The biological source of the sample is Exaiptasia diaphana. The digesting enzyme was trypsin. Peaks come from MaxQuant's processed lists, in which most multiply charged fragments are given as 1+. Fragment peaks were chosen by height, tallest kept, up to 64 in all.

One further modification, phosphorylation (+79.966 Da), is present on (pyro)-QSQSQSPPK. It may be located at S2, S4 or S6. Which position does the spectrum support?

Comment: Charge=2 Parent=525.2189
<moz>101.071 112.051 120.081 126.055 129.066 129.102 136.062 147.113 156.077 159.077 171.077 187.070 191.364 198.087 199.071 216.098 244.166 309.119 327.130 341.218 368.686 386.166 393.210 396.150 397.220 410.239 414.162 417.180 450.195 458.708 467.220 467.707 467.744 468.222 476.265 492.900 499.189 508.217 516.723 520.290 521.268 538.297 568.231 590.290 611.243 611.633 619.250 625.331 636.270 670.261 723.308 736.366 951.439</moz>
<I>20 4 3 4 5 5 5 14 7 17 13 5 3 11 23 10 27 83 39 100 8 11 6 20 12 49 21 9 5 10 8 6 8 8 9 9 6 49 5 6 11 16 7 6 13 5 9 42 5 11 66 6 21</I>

Answer: S6 ((pyro)-QSQSQS(ph)PPK). With the modification on S6 there is a fit to b4 at 414.162, y4 at 508.217 and y5 at 636.270; with it on S4 there is not. The ions b3 at 327.130, y4 at 508.217 and y6 at 723.308 fit S6 and not S2.

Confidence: 99%
Assigned peaks:
mz,ion
101.07,Imm-Q
129.10,y1-H2O
147.11,y1
171.08,a2
198.09,internal SQ-H2O
199.07,b2
216.10,internal SQ
244.17,y2
309.12,b3-H2O
327.13,b3
341.22,y3
386.17,a4
396.15,b4-H2O
410.24,y4-H3PO4
414.16,b4
417.18,y7-H2O 2+
508.22,y4
538.30,y5-H3PO4
611.24,b6-H3PO4
619.25,y5-NH3
625.33,y6-H3PO4
636.27,y5
723.31,y6